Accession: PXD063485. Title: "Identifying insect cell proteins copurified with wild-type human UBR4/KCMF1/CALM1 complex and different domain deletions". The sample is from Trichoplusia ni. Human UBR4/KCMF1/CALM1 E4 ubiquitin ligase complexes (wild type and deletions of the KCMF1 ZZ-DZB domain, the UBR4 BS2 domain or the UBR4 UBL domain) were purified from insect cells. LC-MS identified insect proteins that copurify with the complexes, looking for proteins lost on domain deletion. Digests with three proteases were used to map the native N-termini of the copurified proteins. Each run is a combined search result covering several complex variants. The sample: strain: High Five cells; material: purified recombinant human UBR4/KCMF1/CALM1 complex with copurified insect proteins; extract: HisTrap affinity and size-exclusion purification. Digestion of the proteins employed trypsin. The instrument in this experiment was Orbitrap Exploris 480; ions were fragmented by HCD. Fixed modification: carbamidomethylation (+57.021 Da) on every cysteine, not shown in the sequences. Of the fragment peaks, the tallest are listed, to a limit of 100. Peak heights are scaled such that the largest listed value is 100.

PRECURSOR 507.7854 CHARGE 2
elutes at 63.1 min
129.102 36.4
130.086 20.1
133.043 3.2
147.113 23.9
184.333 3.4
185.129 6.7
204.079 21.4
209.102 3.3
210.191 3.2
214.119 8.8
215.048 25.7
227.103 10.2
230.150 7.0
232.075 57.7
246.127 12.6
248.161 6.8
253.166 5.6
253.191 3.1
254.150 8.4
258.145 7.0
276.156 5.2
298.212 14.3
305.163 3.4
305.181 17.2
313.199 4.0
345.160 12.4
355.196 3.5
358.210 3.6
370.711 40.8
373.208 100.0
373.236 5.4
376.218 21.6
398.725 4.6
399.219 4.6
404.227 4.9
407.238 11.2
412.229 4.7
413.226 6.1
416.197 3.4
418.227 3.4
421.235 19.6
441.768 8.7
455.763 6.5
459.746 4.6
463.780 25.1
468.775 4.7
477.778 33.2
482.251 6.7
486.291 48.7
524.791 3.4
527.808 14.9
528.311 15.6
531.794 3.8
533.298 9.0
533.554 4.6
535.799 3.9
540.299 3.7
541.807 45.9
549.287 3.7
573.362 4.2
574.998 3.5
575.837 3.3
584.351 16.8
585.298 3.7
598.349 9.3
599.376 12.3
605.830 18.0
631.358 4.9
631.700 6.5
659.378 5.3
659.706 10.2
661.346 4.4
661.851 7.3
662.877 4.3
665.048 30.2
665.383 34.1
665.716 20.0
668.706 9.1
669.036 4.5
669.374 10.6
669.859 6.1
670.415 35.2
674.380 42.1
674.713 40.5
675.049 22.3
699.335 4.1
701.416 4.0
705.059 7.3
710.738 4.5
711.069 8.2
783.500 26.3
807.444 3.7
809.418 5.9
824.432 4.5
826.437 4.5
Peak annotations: 373.208: y3, 232.075: b2, 486.291: y4, 129.102: y1-H2O, 670.415: y6, 783.500: y7, 147.113: y1, 204.079: a2, 130.086: y1-NH3, 298.212: int(IAI), 345.160: b3, 599.376: y5, 258.145: y2-H2O, 276.156: y2, 355.196: y3-H2O, 416.197: b4, 133.043: Imm-C(cam)
Potential peptides:
1) ACIAILPEK (0.99)
Calculated mass: 1013.5580 Da
Precursor error: -1.7 ppm
Intensity explained: 34%
Cleavages seen: 7 of 8
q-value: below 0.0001
Protein: T-complex protein 1 subunit theta (LOC113498305, A0A7E5W0E1)
Organism: Trichoplusia ni